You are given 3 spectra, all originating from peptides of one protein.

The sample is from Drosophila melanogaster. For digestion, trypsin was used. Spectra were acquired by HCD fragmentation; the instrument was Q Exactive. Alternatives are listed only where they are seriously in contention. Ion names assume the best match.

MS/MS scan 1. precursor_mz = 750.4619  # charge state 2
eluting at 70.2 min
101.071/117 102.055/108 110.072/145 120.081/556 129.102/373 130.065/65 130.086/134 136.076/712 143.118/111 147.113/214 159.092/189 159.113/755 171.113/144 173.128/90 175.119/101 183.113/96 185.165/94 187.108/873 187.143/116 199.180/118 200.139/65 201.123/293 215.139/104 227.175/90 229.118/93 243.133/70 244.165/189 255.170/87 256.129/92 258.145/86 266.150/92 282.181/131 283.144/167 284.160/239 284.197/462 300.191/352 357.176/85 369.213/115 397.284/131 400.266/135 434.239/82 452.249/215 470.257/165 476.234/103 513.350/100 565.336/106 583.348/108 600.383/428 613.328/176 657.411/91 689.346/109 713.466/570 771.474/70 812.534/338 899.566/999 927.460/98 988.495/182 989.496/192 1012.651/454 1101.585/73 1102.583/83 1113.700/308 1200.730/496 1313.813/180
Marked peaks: 147.113 [y(1)], 244.165 [y(2)], 400.266 [y(3)], 513.350 [y(4)], 600.383 [y(5)], 713.466 [y(6)], 812.534 [y(7)], 899.566 [y(8)], 1012.651 [y(9)], 1113.700 [y(10)], 1200.730 [y(11)], 1313.813 [y(12)], 657.411 [y(12)(2+)], 187.108 [b(2)], 300.191 [b(3)], 129.102 [y(1)-H2O], 130.086 [y(1)-NH3], 282.181 [b(3)-H2O], 369.213 [b(4)-H2O], 470.257 [b(5)-H2O], 583.348 [b(6)-H2O], 159.113 [a(2)], 173.128 [LS-CO internal], 183.113 [LS-H2O internal], 187.143 [TL-CO internal], 201.123 [LS internal], 215.139 [TL internal]
Candidates, best first:
1) SVLSTLSVLSIRPK, probability 99%

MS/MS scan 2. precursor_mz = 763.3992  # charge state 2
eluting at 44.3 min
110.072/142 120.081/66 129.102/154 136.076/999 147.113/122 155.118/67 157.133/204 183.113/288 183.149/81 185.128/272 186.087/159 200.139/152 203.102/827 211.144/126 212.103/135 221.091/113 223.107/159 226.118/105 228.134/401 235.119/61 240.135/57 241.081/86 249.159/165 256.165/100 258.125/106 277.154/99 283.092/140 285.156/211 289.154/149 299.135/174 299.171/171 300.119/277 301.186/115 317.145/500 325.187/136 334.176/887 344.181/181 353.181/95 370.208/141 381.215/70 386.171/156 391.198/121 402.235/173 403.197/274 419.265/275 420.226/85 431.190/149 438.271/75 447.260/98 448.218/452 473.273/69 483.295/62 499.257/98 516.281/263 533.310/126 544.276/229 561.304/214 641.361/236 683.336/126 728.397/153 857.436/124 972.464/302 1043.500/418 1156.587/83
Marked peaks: 147.113 [y(1)], 301.186 [y(3)], 402.235 [y(4)], 473.273 [y(5)], 641.361 [y(7)], 728.397 [y(8)], 857.436 [y(9)], 972.464 [y(10)], 1043.500 [y(11)], 1156.587 [y(12)], 185.128 [b(2)], 256.165 [b(3)], 370.208 [b(4)], 483.295 [b(5)], 129.102 [y(1)-H2O], 353.181 [b(4)-NH3], 157.133 [a(2)], 240.135 [PAA internal], 299.171 [LAN internal]
Candidates, best first:
1) ALANLADESPAATGPK, probability 99%

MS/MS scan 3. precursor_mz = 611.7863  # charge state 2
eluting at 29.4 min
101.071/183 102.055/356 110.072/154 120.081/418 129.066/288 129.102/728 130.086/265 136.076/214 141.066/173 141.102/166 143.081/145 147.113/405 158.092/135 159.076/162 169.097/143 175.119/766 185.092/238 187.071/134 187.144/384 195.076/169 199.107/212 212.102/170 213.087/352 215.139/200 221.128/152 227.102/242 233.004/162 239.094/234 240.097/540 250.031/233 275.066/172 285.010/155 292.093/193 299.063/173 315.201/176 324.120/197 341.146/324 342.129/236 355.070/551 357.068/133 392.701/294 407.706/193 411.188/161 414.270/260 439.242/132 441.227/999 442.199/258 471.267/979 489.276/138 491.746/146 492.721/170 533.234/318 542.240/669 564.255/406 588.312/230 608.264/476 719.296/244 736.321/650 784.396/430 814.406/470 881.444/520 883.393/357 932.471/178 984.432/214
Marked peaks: 175.119 [y(1)], 471.267 [y(4)], 784.396 [y(7)], 392.701 [y(7)(2+)], 881.444 [y(8)], 441.227 [y(8)(2+)], 213.087 [b(2)], 342.129 [b(3)], 158.092 [y(1)-NH3], 195.076 [b(2)-H2O], 324.120 [b(3)-H2O], 185.092 [a(2)], 411.188 [PPTD internal], 101.071 [imm Q], 102.055 [imm E]
Candidates, best first:
1) DPEPPTDPAQR, probability 99%

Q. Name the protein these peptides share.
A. Protein LTV1 homolog (LTV1, Q7KN79).

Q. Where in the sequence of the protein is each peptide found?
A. DPEPPTDPAQR (51-61), ALANLADESPAATGPK (403-418), SVLSTLSVLSIRPK (424-437).

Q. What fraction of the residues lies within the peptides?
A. Coverage = 41/493 residues = 8%.